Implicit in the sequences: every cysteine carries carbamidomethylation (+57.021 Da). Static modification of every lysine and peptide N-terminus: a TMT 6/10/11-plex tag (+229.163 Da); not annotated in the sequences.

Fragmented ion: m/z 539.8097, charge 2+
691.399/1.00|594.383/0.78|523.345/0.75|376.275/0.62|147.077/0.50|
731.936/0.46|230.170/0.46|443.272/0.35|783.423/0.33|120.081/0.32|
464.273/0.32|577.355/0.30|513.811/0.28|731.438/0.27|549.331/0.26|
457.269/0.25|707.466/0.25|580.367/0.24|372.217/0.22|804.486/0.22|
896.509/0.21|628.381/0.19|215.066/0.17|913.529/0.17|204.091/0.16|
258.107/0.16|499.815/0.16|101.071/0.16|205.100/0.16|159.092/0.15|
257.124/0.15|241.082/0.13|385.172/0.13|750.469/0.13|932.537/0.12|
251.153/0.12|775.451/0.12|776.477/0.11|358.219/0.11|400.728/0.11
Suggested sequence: FSLNLQQ [confident]
Modifications: only the fixed ones | Molecular formula: C46[13C]4H80N11[15N]O14 | Theoretical neutral mass: 1077.6021 Da | Matched intensity: 33% | Organism: Rattus norvegicus | Observed mass: 1077.605 Da | Order not shown by the fragments: F1-S2
Assigned peaks: 691.399 is b(4) | 147.077 is y(1) | 230.170 is tag ion | 120.081 is imm F | 464.273 is b(2) | 577.355 is b(3) | 804.486 is b(5) | 258.107 is y(2)-17 | 101.071 is imm Q | 257.124 is y(2)-18 | 932.537 is b(6)

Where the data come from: Biological source: Rattus norvegicus. Sample conditions: material: adenohypophysis; multiplexed conditions: negative control and GnRH (gonadorelin) treated. Digestion was done with trypsin. Measured on Q Exactive HF (HCD).